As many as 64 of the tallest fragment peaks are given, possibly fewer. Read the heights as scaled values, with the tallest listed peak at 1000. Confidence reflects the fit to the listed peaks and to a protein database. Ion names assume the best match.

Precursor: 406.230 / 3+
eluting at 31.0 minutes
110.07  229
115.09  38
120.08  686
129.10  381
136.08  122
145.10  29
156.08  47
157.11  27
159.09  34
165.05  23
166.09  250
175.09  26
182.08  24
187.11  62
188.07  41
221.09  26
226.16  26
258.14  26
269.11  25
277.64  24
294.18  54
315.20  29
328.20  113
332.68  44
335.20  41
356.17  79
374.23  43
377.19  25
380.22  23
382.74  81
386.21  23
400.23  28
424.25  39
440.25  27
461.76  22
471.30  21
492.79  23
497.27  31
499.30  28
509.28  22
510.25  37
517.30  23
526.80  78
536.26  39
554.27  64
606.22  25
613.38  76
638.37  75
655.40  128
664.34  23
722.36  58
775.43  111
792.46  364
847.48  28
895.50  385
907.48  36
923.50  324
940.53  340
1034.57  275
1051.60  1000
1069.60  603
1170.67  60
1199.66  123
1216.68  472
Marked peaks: 110.07 imm. H; 120.08 imm. F; 166.09 y1; 269.11 internal HM; 294.18 y2; 328.20 b5++; 386.21 b3; 400.23 precursor-H2O+++; 471.30 a4; 499.30 b4; 517.30 b8-H2O++; 638.37 b5-NH3; 655.40 b5; 775.43 b6-NH3; 792.46 b6; 895.50 a7; 923.50 b7; 1034.57 b8-NH3; 1051.60 b8; 1216.68 precursor
Hits:
- RTQIRHMKF: 99%
Chemical formula: C53H89N19O12S
Calculated mass: 1215.6659 Da
Matched intensity: 60%
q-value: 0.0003
Source protein: Chromobox protein homolog 6 (CBX6, O95503)
Measured neutral mass: 1215.668 Da
Order not shown by the fragments: R1-Q3

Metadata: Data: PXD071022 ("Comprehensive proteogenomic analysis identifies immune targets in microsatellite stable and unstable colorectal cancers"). The biological material was derived from Homo sapiens. Recorded for this sample: material: primary tumor tissue (colon); clinical group: colorectal adenocarcinoma; extract: HLA class I peptides (W6/32 immunoprecipitation). The peptides were measured without protease digestion. Spectra from Orbitrap Ascend.